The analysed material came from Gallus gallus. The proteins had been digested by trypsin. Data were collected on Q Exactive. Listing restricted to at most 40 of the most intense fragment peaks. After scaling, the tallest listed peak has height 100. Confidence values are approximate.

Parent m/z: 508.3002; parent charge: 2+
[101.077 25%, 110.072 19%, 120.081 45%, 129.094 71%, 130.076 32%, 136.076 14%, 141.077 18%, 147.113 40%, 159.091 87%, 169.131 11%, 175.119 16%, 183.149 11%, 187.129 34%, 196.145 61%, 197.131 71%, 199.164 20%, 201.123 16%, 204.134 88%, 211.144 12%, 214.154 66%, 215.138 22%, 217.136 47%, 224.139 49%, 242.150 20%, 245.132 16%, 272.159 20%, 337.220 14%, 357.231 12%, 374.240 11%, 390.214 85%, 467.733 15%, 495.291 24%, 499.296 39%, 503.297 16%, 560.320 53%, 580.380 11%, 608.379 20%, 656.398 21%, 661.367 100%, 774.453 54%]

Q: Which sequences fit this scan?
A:
* QLITGLWGK	high, 99%

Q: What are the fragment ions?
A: 147.113 y1; 159.091 immonium W; 197.131 int. IT-18; 204.134 y2; 214.154 a2; 215.138 int. IT; 224.139 b2-18; 242.150 b2; 272.159 int. ITG; 337.220 b3-18; 390.214 y3; 495.291 b5-18; 499.296 precursor-18^2; 503.297 y4; 560.320 y5; 608.379 b6-18; 661.367 y6; 774.453 y7

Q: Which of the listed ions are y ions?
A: y1, y2, y3, y4, y5, y6 and y7.

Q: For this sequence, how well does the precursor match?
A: Compared with the calculated m/z (508.3004), the error amounts to -0.4 ppm.

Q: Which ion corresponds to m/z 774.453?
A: The ion at m/z 774.453 is y7, corresponding to the last 7 residues (ITGLWGK), charge 1+.

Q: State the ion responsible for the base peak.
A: What appears at m/z 661.367 is y6, namely the last 6 residues (TGLWGK), charge 1+.